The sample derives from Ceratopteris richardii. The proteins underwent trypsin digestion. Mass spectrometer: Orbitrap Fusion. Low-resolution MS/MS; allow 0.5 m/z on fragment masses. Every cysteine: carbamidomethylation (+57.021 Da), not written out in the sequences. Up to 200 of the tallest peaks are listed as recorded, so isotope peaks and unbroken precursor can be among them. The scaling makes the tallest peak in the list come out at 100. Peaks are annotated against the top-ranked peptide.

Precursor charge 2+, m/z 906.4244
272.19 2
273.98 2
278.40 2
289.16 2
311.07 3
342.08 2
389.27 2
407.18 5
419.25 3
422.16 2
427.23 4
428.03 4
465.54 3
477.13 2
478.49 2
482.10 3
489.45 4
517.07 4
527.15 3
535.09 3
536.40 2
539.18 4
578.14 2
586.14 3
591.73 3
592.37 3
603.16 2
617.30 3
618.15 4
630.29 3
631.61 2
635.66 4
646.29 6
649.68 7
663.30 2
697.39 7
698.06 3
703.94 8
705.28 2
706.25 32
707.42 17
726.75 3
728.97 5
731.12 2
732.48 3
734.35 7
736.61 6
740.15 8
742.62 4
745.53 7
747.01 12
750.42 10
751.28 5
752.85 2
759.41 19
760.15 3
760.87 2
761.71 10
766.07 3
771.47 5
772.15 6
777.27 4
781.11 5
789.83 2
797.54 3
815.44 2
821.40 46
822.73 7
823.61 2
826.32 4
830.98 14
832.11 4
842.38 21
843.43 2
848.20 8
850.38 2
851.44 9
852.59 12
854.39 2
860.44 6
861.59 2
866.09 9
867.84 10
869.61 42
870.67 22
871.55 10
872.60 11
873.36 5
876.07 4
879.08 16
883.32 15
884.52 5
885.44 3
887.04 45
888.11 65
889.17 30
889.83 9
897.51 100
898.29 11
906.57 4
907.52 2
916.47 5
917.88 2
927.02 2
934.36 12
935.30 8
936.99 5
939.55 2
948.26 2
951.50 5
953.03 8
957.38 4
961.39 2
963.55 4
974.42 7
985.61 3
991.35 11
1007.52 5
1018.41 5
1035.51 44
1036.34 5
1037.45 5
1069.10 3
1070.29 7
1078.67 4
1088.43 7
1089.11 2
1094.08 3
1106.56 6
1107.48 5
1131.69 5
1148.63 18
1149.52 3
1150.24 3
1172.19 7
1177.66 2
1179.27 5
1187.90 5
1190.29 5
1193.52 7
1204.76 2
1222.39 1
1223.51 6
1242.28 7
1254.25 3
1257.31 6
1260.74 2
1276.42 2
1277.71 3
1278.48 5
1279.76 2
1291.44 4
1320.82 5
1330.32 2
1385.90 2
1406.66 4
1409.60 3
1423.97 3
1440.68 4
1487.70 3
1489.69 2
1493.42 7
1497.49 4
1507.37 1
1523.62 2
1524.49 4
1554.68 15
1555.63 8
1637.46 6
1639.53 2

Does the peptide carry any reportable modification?
None to report.

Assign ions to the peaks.
897.51 p-H2O++, 821.40 y7, 1035.51 y9, 706.25 y6, 842.38 y15++, 759.41 b7-H2O, 1148.63 y10, 707.42 y6 iso1, 1554.68 y14, 934.36 y8, 991.35 b9, 935.30 y8 iso1, 1555.63 y14 iso1, 1088.43 b10-H2O, 974.42 b9-NH3, 646.29 b6-H2O, 860.44 b8-H2O, 1106.56 b10, 916.47 y8-H2O, 1107.48 b10 iso1, 1036.34 y9 iso1, 777.27 b7, 1440.68 y12, 1149.52 y10 iso1, 535.09 b5, 592.37 y5, 861.59 b8-H2O iso1, 1523.62 b14, 289.16 y2

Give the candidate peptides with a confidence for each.
1) EKGGYEITIDNSSENR (0.99)

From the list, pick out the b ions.
b5, b7, b9, b10 and b14.

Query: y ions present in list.
y2, y5, y6, y7, y8, y9, y10, y12, y14 and y15.

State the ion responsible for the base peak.
The peak at m/z 897.51 comes from p-H2O++, that is, the whole peptide after loss of water.